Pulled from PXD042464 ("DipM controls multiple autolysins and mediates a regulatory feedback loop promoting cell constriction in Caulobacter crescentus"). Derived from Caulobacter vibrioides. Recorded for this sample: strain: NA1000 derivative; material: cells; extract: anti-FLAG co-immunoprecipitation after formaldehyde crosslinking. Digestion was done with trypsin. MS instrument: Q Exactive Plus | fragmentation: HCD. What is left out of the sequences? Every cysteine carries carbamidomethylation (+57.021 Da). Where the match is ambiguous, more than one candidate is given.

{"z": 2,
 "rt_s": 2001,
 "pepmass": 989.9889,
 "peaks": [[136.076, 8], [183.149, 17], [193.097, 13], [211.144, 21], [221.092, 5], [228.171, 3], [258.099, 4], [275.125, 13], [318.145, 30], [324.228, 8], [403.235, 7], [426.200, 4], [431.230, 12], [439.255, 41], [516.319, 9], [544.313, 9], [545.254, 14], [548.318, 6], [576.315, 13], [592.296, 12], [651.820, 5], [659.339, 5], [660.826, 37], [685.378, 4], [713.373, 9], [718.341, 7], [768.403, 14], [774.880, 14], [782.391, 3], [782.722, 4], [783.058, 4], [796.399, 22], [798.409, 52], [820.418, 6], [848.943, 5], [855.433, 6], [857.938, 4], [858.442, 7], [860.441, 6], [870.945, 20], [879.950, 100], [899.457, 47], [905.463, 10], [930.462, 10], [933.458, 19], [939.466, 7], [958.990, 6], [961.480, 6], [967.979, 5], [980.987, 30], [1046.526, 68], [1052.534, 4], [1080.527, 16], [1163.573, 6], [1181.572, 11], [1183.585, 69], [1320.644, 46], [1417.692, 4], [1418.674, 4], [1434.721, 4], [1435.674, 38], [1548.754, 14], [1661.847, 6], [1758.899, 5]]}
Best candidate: GYPLLDHHFTPRPGAAET
Conf.: confident
Could also be: none close
Elemental formula: C90H131N25O26
Theoretical neutral mass: 1977.9697 Da
Precursor error: -3.3 ppm
Intensity explained: 92%
Bonds covered: 12 of 17
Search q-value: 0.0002
Species: Caulobacter vibrioides
Precursor neutral mass: 1977.963 Da
Residues whose order the peaks leave open: P11-R12, P13-E17
Labelled peaks: imm(Y) = 136.076, int PL-CO = 183.149, a2+ = 193.097, int PL = 211.144, b2+ = 221.092, int HH = 275.125, b3+ = 318.145, int PLL = 324.228, a4+ = 403.235, int PGAAE = 426.200, b4+ = 431.230, int PLLD = 439.255, a5+ = 516.319, b5+ = 544.313, y6+ = 545.254, int PLLDH = 576.315, y11++ = 592.296, y12-H2O++ = 651.820, b6+ = 659.339, y12++ = 660.826, int PLLDHH = 713.373, y13++ = 718.341, a7+ = 768.403, y14++ = 774.880, b7+ = 796.399, y8+ = 798.409, y16-H2O++ = 870.945, y16++ = 879.950, y9+ = 899.457, a8+ = 905.463, b17++ = 930.462, b8+ = 933.458, y17++ = 961.480, precursor-H2O++ = 980.987, y10+ = 1046.526, a9+ = 1052.534, b9+ = 1080.527, b10-H2O+ = 1163.573, b10+ = 1181.572, y11+ = 1183.585, y12+ = 1320.644, b12-NH3+ = 1417.692, b12+ = 1434.721, y13+ = 1435.674, y14+ = 1548.754, y15+ = 1661.847, y16+ = 1758.899